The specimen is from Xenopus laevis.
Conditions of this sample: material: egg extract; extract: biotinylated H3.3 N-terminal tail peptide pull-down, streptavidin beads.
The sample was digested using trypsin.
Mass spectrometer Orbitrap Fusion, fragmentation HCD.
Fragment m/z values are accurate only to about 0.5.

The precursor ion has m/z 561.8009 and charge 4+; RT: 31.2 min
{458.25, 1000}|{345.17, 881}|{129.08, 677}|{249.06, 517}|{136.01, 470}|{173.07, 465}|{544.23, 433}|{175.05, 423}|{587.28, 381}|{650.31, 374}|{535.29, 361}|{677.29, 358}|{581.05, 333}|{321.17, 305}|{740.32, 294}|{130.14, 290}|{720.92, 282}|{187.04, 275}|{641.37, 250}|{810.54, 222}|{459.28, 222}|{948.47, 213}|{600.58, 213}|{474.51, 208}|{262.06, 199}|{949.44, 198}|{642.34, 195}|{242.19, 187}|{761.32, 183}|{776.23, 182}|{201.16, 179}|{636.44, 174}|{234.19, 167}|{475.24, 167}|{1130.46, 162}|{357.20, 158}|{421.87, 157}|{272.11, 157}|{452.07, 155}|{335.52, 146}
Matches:
1. KPSSGPSVSEQIVTAVSASKER (probable)
Chemical formula: C94H162N28O35 | Calculated mass: 2243.1757 Da | Explained intensity: 24% | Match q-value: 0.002 | Neutral mass: 2243.174 Da | Residues the ladder does not order: K1-S7, S9-Q11, I12-V13, T14-A15, S17-E21
Peak annotations:
{458.25, 1000} ?|{345.17, 881} ?|{129.08, 677} ?|{249.06, 517} ?|{136.01, 470} ?|{173.07, 465} ?|{544.23, 433} ?|{175.05, 423} y1+|{587.28, 381} ?|{650.31, 374} ?|{535.29, 361} y15+++|{677.29, 358} y6+|{581.05, 333} y11++|{321.17, 305} b7++|{740.32, 294} b8+|{130.14, 290} ?|{720.92, 282} ?|{187.04, 275} ?|{641.37, 250} b7+|{810.54, 222} ?|{459.28, 222} ?|{948.47, 213} y9+|{600.58, 213} ?|{474.51, 208} ?|{262.06, 199} ?|{949.44, 198} ?|{642.34, 195} ?|{242.19, 187} ?|{761.32, 183} ?|{776.23, 182} y7+|{201.16, 179} ?|{636.44, 174} ?|{234.19, 167} ?|{475.24, 167} y9++|{1130.46, 162} ?|{357.20, 158} ?|{421.87, 157} ?|{272.11, 157} ?|{452.07, 155} ?|{335.52, 146} ?